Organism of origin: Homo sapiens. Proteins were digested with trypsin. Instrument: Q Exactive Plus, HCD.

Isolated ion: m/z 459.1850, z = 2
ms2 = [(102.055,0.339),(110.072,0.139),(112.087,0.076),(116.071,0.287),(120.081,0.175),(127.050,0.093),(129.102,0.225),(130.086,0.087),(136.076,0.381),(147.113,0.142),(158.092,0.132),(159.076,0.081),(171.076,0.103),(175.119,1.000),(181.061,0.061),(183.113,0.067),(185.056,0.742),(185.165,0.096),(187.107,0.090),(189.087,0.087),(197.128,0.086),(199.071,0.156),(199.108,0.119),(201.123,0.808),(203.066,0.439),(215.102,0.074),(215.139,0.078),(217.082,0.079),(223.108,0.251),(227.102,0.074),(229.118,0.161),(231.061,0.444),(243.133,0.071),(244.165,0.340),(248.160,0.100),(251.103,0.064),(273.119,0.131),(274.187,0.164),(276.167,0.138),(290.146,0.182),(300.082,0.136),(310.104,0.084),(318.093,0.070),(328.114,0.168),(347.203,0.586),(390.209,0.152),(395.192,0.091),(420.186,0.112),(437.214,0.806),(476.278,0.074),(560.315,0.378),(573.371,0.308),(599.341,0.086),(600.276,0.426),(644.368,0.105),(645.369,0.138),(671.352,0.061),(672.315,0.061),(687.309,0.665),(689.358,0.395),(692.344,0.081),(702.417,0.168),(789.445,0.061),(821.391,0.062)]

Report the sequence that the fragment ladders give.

The uncharged mass of the precursor at m/z 459.1850 (2+) is 916.355 Da.

The y-ion series, read from the C-terminus, with a start of 19.018 (water plus a proton):
y1 175.119: +156.101 = R
y2 290.146: +115.027 = D
y3 437.214: +147.068 = F
y4 600.276: +163.062 = Y
y5 687.309: +87.033 = S
Whole peptide (MH+) minus the last y ion: 230.05 = possibly D + D

In the b series, reading runs from the N-terminus and begins at a proton (1.007):
b2 231.061: +230.054 = possibly D + D
b3 318.093: +87.032 = S

Putting the steps together: [gap 230.054]SYFDR. This is not a full sequence.

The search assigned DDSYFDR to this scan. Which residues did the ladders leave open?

DD accounts for the 230.054 gap (calc. 230.054).
The whole peptide comes to 916.356 Da, against 916.355 measured.

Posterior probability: 99%
Fragment annotation: y(1) = 175.119, y(3) = 437.214, y(5) = 687.309, b(2) = 231.061, a(2) = 203.066, y(4) = 600.276, Y immonium = 136.076, y(2) = 290.146, F immonium = 120.081, b(3)-H2O = 300.082, y(1)-NH3 = 158.092, y(2)-NH3 = 273.119, y(3)-NH3 = 420.186, R-NH3 immonium = 112.087, b(3) = 318.093